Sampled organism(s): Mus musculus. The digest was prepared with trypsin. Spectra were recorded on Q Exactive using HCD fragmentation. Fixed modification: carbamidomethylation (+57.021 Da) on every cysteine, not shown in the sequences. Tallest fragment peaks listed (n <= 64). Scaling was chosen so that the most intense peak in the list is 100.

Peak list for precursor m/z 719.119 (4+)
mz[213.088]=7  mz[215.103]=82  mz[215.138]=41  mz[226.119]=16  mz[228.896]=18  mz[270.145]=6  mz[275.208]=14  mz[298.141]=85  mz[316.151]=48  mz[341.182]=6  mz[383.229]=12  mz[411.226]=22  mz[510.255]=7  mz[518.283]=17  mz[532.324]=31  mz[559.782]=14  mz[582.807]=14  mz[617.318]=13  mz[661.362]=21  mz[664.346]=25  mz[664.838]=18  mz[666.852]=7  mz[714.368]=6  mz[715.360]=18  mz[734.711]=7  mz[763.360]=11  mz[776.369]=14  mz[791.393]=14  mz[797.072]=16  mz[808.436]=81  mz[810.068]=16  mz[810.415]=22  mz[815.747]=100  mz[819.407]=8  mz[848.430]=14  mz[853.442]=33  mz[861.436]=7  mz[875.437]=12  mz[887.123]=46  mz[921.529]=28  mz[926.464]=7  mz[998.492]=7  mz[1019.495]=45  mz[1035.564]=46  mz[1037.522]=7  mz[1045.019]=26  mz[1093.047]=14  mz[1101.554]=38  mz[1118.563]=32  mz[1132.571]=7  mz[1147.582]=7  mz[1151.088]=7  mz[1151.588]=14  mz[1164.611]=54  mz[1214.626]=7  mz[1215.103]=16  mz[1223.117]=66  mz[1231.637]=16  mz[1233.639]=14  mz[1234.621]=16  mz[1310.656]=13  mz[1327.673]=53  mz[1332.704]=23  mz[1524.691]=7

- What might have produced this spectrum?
  DVTLGSVLGRYDGNVYENLFEWAKK
ID confidence: almost certain, 99%
Next best: -

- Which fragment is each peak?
  y21+++ 815.747, b3-H2O 298.141, b2 215.103, y6 808.436, y21++ 1223.117, y9 1164.611, y10 1327.673, b3 316.151, y8 1035.564, y23+++ 887.123, internal TL 215.138, y18++ 1101.554, y22+++ 853.442, y4 532.324, y7 921.529, y17++ 1045.019, b4-H2O 411.226, y5 661.362, b14-H2O++ 715.360, y8++ 518.283, y2 275.208, y9++ 582.807, y19++ isotope 1151.588, y18-NH3++ 1093.047, y10-NH3 1310.656, y18+++ 734.711, y9-NH3 1147.582, y19++ 1151.088